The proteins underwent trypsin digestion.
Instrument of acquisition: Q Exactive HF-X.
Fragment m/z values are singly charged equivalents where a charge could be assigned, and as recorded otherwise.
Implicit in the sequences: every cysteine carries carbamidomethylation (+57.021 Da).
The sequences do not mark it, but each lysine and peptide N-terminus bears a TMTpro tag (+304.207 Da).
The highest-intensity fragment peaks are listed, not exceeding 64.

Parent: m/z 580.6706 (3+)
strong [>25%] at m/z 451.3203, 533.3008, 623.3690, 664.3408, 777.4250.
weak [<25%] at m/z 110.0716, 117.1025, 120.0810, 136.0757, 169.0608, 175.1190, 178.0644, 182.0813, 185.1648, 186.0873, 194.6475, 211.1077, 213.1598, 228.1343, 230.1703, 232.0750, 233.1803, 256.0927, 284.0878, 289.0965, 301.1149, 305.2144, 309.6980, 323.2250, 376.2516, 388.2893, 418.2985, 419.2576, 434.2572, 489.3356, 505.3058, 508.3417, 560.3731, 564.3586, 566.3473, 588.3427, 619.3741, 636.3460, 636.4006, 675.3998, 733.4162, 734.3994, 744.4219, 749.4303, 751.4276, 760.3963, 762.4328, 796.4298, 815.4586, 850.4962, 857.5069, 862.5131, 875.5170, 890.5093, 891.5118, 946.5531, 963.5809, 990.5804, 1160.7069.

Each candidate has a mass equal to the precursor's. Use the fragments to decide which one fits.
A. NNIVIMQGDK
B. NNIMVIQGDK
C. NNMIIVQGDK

C fits best.

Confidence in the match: very high
Matched peaks: 451.3203 y1; 566.3473 y2; 623.3690 y3; 751.4276 y4; 850.4962 y5; 963.5809 y6; 419.2576 b1; 533.3008 b2; 664.3408 b3; 777.4250 b4; 890.5093 b5; 733.4162 y4-18; 734.3994 y4-17; 946.5531 y6-17; 760.3963 b4-17; 505.3058 a2; 636.3460 a3; 749.4303 a4; 862.5131 a5; 185.1648 internal IV-28; 186.0873 internal QG; 213.1598 internal IV; 228.1343 internal VQ; 301.1149 internal QGD; 305.2144 cleaved tag